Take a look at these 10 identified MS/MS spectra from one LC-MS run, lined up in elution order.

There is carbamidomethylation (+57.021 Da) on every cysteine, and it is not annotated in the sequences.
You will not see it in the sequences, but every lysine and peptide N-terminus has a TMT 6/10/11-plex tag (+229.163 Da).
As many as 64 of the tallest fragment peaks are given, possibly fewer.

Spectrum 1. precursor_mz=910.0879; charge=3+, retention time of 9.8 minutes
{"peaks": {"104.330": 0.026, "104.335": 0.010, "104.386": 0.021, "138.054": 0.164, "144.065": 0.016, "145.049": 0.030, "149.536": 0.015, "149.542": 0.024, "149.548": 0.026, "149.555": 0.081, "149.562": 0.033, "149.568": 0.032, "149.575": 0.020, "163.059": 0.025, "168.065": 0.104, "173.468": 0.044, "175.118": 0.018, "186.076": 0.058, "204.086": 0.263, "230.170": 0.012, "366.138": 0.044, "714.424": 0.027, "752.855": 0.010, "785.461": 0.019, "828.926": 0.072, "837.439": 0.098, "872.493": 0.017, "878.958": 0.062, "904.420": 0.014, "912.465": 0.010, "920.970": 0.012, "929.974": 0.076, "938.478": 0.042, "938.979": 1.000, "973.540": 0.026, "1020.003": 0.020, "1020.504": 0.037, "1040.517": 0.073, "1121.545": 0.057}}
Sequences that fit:
1) NNN[Glycan:HexNAc2Hex4]ETSAGANVVVR (prob. 0.90)
Precursor mass error: +0.8 ppm; Cleavages seen: 5 of 13; Organism: Chaetomium thermophilum
Explained peaks: Y1++ (938.979) | ox HexNAc (204.086) | ox HexNAc fragment (138.054) | ox HexNAc-2H2O (168.065) | Y0++ (837.439) | Y2++ (1040.517) | ox HexNAc-H2O (186.076) | Y3++ (1121.545) | ox HexHexNAc (366.138) | y(7) (714.424) | y(10) (973.540) | y(8) (785.461) | y(1) (175.118) | y(9) (872.493) | ox HexNAc fragment (144.065) | cleaved tag (230.170)

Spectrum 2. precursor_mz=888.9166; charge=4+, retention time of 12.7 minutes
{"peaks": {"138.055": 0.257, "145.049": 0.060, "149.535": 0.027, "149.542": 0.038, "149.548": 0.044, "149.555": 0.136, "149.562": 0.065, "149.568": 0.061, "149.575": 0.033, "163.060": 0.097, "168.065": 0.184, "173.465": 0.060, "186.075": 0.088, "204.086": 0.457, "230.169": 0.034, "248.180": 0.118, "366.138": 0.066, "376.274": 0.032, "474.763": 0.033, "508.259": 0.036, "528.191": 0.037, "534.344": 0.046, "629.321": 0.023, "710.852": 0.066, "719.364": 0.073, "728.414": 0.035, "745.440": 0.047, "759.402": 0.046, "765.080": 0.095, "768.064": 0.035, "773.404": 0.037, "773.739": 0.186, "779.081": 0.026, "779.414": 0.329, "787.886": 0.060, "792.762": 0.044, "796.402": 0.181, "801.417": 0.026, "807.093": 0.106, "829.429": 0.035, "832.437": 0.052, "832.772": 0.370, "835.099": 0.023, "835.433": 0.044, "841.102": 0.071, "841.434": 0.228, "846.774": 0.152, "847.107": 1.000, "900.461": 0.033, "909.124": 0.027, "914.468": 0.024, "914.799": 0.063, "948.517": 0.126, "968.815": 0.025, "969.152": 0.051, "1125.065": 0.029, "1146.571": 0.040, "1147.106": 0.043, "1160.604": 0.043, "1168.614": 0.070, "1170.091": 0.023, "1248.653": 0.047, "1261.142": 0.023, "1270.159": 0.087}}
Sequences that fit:
1) YDSSASSTYKPNGTK plus an N-glycan near 1257 Da; its composition is open, taking the precursor as the M+2 isotope peak (prob. 0.90)
Explained peaks: ox HexNAc (204.086) | Y1+++ (832.772) | ox HexNAc fragment (138.055) | ox HexNAc-2H2O (168.065) | Y0+++ (765.080) | ox HexNAc-H2O (186.075) | ox HexHexNAc (366.138) | y(5) (745.440) | Y1++ (1248.653) | y(3) (534.344) | Y0++ (1147.106) | ox Hex2HexNAc (528.191) | b(2) (508.259) | y(5)-NH3 (728.414) | cleaved tag (230.169) | b(13)-NH3++ (900.461) | y(1) (376.274)

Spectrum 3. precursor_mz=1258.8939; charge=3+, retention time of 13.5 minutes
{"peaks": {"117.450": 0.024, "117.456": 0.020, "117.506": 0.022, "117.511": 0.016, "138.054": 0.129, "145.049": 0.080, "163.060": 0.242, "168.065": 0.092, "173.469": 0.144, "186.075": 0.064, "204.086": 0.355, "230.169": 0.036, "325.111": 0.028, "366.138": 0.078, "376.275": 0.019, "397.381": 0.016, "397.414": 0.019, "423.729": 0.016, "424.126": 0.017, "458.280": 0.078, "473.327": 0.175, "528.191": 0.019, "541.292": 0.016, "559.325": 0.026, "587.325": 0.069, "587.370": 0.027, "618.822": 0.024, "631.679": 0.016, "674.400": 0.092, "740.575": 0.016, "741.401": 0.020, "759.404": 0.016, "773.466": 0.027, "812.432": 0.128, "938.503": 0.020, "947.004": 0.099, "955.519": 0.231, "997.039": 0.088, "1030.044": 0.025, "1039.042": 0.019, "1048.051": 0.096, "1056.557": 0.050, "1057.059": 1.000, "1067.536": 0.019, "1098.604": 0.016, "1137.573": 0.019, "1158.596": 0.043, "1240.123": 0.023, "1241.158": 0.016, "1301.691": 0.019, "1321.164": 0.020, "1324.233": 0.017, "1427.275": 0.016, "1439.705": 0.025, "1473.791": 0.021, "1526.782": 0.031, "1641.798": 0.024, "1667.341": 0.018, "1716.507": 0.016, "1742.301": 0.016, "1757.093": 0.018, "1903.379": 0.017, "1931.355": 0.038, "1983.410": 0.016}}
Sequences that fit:
1) LDEPGAPNN[Glycan:HexNAc2Hex9]VSNPK (prob. 0.90)
Precursor mass error: -1.4 ppm; Cleavages seen: 9 of 13; Organism: Chaetomium thermophilum
Explained peaks: Y1++ (1057.059) | ox HexNAc (204.086) | Y0++ (955.519) | y(2) (473.327) | ox HexNAc fragment (138.054) | b(6) (812.432) | y(4) (674.400) | ox HexNAc-2H2O (168.065) | b(2) (458.280) | ox HexHexNAc (366.138) | b(3) (587.325) | ox HexNAc-H2O (186.075) | Y2++ (1158.596) | cleaved tag (230.169) | y(3) (587.370) | y(5) (773.466) | a(3) (559.325) | b(5) (741.401) | y(1) (376.275) | ox Hex2HexNAc (528.191) | b(9) (1137.573) | y(8)-NH3++ (541.292) | y(8) (1098.604)

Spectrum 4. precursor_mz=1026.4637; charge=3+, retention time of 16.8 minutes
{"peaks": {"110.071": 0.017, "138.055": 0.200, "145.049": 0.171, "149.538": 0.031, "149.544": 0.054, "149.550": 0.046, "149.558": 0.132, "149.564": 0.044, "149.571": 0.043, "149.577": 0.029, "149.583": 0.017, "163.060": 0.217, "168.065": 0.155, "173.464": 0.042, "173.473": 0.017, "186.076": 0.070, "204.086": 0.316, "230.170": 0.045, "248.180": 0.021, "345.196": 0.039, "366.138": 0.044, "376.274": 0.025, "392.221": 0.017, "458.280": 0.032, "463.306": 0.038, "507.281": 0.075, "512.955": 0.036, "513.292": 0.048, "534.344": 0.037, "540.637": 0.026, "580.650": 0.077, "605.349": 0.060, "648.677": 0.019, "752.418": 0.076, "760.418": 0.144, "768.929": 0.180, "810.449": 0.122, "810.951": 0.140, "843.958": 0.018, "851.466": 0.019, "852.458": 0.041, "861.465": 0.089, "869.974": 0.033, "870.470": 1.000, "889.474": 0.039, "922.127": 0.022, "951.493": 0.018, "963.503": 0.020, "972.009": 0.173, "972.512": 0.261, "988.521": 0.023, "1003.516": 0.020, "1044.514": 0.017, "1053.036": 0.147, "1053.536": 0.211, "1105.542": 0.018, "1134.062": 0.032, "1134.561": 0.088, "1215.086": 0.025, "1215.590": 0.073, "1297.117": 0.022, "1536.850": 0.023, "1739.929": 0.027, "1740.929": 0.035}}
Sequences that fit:
1) DIFFHN[Glycan:HexNAc2Hex7]ASK (prob. 0.90)
Precursor mass error: -3.1 ppm; Cleavages seen: 8 of 8; Organism: Chaetomium thermophilum
Explained peaks: Y1++ (870.470) | ox HexNAc (204.086) | Y2++ isotope (972.512) | Y3++ isotope (1053.536) | ox HexNAc fragment (138.055) | Y0++ (768.929) | Y2++ (972.009) | ox HexNAc-2H2O (168.065) | Y3++ (1053.036) | Y1+++ (580.650) | b(4) (752.418) | ox HexNAc-H2O (186.076) | b(3) (605.349) | Y0+++ isotope (513.292) | cleaved tag (230.170) | ox HexHexNAc (366.138) | b(1) (345.196) | b(5) (889.474) | y(2) (463.306) | y(3) (534.344) | Y0+++ (512.955) | Y1 isotope (1740.929) | b(2) (458.280) | Y4++ (1134.062) | Y1 (1739.929) | y(1) (376.274) | Y5++ (1215.086) | Y0 (1536.850) | b(6) (1003.516) | immonium H (110.071)

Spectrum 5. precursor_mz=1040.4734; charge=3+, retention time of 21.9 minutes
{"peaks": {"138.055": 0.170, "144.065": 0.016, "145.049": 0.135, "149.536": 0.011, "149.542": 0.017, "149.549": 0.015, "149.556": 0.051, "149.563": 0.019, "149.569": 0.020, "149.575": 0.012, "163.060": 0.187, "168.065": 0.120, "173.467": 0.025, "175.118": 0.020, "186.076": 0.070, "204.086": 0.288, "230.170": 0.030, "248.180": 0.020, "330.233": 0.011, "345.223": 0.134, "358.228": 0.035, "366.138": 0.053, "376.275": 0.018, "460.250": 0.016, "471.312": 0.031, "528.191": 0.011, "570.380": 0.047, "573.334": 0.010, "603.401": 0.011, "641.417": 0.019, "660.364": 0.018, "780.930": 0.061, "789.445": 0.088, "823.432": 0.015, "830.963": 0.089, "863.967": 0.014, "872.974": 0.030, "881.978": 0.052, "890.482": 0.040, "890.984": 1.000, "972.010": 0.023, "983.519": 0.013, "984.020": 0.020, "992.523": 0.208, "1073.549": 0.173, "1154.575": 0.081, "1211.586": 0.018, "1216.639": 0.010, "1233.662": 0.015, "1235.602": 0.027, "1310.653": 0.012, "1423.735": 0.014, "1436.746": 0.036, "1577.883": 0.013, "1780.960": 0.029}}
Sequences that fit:
1) QLVAN[Glycan:HexNAc2Hex7]YSIDGLR as its M+1 isotope (prob. 0.90)
Cleavages seen: 10 of 11; Organism: Chaetomium thermophilum
Explained peaks: Y1++ (890.984) | ox HexNAc (204.086) | Y2++ (992.523) | Y3++ (1073.549) | ox HexNAc fragment (138.055) | y(3) (345.223) | ox HexNAc-2H2O (168.065) | Y0++ (789.445) | Y4++ (1154.575) | ox HexNAc-H2O (186.076) | ox HexHexNAc (366.138) | b(3) (570.380) | b(1) (358.228) | b(2) (471.312) | cleaved tag (230.170) | Y1 (1780.960) | Y5++ (1235.602) | y(1) (175.118) | b(4) (641.417) | y(6) (660.364) | y(4) (460.250) | ox HexNAc fragment (144.065) | b(9) (1233.662) | y(7) (823.432) | Y0 (1577.883) | ox Hex2HexNAc (528.191) | a(1) (330.233) | b(9)-NH3 (1216.639) | y(5) (573.334)

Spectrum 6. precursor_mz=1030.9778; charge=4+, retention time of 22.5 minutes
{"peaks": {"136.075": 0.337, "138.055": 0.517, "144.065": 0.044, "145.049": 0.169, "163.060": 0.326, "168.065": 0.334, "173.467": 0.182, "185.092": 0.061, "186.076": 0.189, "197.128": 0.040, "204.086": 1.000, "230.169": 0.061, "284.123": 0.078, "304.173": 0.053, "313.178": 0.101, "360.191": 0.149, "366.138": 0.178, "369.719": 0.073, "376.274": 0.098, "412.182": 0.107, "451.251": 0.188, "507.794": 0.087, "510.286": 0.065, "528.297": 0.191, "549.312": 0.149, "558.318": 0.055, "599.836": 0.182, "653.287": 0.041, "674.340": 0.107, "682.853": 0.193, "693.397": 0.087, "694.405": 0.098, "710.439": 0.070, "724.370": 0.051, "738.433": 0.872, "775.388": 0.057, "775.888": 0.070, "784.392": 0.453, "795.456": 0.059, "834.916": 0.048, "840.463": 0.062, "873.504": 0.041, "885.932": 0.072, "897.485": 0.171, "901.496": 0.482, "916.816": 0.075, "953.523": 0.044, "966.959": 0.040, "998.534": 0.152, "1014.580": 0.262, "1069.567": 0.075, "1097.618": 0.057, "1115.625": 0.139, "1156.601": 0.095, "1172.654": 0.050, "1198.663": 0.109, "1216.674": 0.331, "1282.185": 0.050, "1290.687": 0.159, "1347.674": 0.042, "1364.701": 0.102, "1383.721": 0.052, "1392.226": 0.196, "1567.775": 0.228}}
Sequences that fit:
1) GPGSPIYLTTPGEQSATGFN[Glycan:HexNAc2Hex7]K (prob. 0.90)
Precursor mass error: -2.5 ppm; Cleavages seen: 10 of 20; Organism: Chaetomium thermophilum
Explained peaks: ox HexNAc (204.086) | b(6) (738.433) | ox HexNAc fragment (138.055) | b(7) (901.496) | immonium Y (136.075) | ox HexNAc-2H2O (168.065) | b(10) (1216.674) | b(8) (1014.580) | Y1++ (1392.226) | y(11)++ (682.853) | b(4) (528.297) | ox HexNAc-H2O (186.076) | ox HexHexNAc (366.138) | Y0++ (1290.687) | b(9) (1115.625) | b(10)-H2O (1198.663) | internal-PGEQ (412.182) | y(11)-NH3++ (674.340) | y(11) (1364.701) | y(4) (694.405) | y(1) (376.274) | internal-PGE (284.123) | y(13)-NH3++ isotope (775.888) | a(6) (710.439) | b(4)-H2O (510.286) | cleaved tag (230.169) | internal-SP (185.092) | y(5) (795.456) | b(9)-H2O (1097.618) | y(13)-NH3++ (775.388) | y(12)-H2O++ (724.370) | ox HexNAc fragment (144.065) | y(7) (953.523) | y(11)-NH3 (1347.674) | a(7) (873.504)

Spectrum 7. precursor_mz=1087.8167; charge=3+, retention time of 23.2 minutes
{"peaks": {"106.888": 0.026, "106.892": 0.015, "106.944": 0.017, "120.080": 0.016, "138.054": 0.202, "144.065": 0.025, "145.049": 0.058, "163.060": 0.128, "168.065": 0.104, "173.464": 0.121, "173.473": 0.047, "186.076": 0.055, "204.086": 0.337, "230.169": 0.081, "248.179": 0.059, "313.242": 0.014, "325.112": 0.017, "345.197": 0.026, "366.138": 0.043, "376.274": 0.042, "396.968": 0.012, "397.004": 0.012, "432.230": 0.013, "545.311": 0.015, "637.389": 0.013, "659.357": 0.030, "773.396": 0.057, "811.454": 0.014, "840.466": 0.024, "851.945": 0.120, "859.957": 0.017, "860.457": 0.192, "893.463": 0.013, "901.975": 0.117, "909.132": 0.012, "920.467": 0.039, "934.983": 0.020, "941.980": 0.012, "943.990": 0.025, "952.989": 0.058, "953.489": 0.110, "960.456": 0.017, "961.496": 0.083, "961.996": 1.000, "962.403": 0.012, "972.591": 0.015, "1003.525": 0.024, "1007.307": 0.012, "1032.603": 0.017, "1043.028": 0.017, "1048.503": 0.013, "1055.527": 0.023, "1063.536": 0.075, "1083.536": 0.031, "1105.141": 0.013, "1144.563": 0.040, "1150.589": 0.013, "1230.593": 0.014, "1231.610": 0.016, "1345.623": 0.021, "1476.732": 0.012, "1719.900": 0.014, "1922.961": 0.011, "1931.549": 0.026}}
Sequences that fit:
1) DSINNFYFN[Glycan:HexNAc2Hex7]K as its M+1 isotope (prob. 0.90)
Cleavages seen: 9 of 9; Organism: Chaetomium thermophilum
Explained peaks: Y1++ (961.996) | ox HexNAc (204.086) | ox HexNAc fragment (138.054) | Y0++ (860.457) | ox HexNAc-2H2O (168.065) | cleaved tag (230.169) | Y2++ (1063.536) | b(5) (773.396) | ox HexNAc-H2O (186.076) | ox HexHexNAc (366.138) | y(1) (376.274) | Y3++ (1144.563) | b(6) (920.467) | b(7) (1083.536) | b(4) (659.357) | b(1) (345.197) | ox HexNAc fragment (144.065) | immonium F (120.080) | b(3) (545.311) | Y0 (1719.900) | b(8) (1230.593) | b(2) (432.230) | y(3) (637.389) | Y1 (1922.961)

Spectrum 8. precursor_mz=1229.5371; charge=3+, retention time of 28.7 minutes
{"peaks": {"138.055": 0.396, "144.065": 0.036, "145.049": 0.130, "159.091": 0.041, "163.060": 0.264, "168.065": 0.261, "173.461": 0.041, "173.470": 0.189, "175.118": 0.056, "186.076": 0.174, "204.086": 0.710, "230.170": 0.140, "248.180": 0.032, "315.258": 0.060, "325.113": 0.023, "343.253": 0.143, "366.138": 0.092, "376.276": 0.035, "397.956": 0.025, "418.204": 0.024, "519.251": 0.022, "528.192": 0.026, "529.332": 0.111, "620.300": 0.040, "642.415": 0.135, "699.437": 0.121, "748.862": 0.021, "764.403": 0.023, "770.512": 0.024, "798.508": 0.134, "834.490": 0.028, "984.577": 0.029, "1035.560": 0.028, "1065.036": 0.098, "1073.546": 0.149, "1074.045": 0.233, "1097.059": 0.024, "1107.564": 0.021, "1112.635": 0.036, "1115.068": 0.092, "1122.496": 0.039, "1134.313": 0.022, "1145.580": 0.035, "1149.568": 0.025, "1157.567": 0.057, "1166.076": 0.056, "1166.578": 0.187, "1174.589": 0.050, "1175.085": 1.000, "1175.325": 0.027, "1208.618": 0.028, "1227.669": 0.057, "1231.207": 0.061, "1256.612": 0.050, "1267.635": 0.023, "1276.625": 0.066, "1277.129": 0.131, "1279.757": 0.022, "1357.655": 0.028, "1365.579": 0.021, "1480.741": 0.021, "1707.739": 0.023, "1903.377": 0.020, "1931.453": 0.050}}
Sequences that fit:
1) IWLGVWQDNN[Glycan:HexNAc2Hex7]ATTNER (prob. 0.90)
Precursor mass error: -5.3 ppm; Cleavages seen: 12 of 15; Organism: Chaetomium thermophilum
Explained peaks: Y1++ (1175.085) | ox HexNAc (204.086) | ox HexNAc fragment (138.055) | ox HexNAc-2H2O (168.065) | Y0++ isotope (1074.045) | ox HexNAc-H2O (186.076) | Y0++ (1073.546) | b(1) (343.253) | cleaved tag (230.170) | b(3) (642.415) | b(5) (798.508) | Y2++ isotope (1277.129) | b(4) (699.437) | b(2) (529.332) | ox HexHexNAc (366.138) | Y2++ (1276.625) | a(1) (315.258) | b(8) (1227.669) | y(1) (175.118) | immonium W (159.091) | y(5) (620.300) | ox HexNAc fragment (144.065) | b(7) (1112.635) | b(6) (984.577) | Y3++ (1357.655) | ox Hex2HexNAc (528.192) | a(5) (770.512) | y(3) (418.204) | y(4) (519.251)

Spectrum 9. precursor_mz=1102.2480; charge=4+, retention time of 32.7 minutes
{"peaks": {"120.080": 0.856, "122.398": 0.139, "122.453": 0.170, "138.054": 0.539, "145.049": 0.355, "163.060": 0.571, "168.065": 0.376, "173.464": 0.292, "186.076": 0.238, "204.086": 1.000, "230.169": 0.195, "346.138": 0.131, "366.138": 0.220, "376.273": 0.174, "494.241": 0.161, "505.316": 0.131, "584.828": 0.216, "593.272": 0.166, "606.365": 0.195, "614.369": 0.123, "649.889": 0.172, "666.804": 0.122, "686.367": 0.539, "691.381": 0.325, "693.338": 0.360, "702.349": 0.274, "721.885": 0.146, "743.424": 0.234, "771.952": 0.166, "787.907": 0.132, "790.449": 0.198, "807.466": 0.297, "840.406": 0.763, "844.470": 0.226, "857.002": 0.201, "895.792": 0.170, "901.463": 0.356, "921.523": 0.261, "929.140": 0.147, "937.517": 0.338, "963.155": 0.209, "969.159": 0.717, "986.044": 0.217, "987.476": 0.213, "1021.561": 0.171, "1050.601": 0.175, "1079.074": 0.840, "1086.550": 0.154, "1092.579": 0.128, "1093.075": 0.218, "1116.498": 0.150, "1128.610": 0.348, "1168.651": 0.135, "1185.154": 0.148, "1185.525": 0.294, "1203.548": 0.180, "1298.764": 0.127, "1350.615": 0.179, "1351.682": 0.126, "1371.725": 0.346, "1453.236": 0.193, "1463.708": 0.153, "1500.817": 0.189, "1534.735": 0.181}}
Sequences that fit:
1) FDSNFFESFIAPN[Glycan:HexNAc2Hex8]LTHTEK as its M+1 isotope (prob. 0.90)
Cleavages seen: 12 of 18; Organism: Chaetomium thermophilum
Explained peaks: ox HexNAc (204.086) | immonium F (120.080) | b(5) (840.406) | Y1+++ (969.159) | ox HexNAc fragment (138.054) | ox HexNAc-2H2O (168.065) | b(4) (693.338) | Y0+++ (901.463) | ox HexNAc-H2O (186.076) | y(4) (743.424) | y(5) (844.470) | ox HexHexNAc (366.138) | y(8)++ (584.828) | b(6) (987.476) | cleaved tag (230.169) | y(3) (606.365) | Y1++ (1453.236) | b(11) (1534.735) | b(8) (1203.548) | b(9) (1350.615) | y(1) (376.273) | b(10) (1463.708) | y(8) (1168.651) | y(2) (505.316) | Y0++ (1351.682)

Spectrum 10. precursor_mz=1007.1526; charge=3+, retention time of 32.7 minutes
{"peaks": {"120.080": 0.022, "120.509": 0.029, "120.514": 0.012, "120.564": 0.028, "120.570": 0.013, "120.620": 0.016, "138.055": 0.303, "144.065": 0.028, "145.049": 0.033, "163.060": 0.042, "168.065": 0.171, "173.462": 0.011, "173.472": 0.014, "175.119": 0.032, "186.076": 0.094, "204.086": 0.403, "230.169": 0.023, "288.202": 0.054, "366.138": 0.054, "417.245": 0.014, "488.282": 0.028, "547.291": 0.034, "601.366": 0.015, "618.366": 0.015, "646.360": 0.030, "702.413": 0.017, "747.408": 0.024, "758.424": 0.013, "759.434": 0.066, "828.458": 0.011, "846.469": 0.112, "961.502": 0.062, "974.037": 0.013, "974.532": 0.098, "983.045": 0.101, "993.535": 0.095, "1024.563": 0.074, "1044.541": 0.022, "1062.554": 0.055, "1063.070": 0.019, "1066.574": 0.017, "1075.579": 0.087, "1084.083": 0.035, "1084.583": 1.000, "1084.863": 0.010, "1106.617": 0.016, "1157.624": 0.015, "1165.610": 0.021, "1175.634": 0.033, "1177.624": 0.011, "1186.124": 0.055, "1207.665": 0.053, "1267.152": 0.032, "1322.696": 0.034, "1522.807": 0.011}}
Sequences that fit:
1) NVTVDTLFSGTLAEIR, glycosylated (about 1054 Da of glycan, composition uncertain) (prob. 0.90)
Explained peaks: Y1++ (1084.583) | ox HexNAc (204.086) | ox HexNAc fragment (138.055) | ox HexNAc-2H2O (168.065) | y(8) (846.469) | Y0++ (983.045) | y(9) (993.535) | ox HexNAc-H2O (186.076) | y(7) (759.434) | Y2++ (1186.124) | ox HexHexNAc (366.138) | y(2) (288.202) | y(11) (1207.665) | y(12) (1322.696) | Y3++ (1267.152) | y(1) (175.119) | y(4) (488.282) | ox HexNAc fragment (144.065) | cleaved tag (230.169) | immonium F (120.080) | y(6) (702.413) | y(10) (1106.617) | y(5) (601.366) | y(3) (417.245) | b(5) (758.424) | y(14) (1522.807) | y(8)-H2O (828.458)

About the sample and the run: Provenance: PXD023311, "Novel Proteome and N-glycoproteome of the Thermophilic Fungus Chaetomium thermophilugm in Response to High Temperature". The sample originates from Thermochaetoides thermophila. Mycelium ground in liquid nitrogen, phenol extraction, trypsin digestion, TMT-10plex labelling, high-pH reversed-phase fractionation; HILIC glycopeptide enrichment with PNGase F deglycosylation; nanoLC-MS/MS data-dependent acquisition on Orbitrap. The protease here was trypsin. Instrument: Q Exactive Plus (fragmentation by HCD).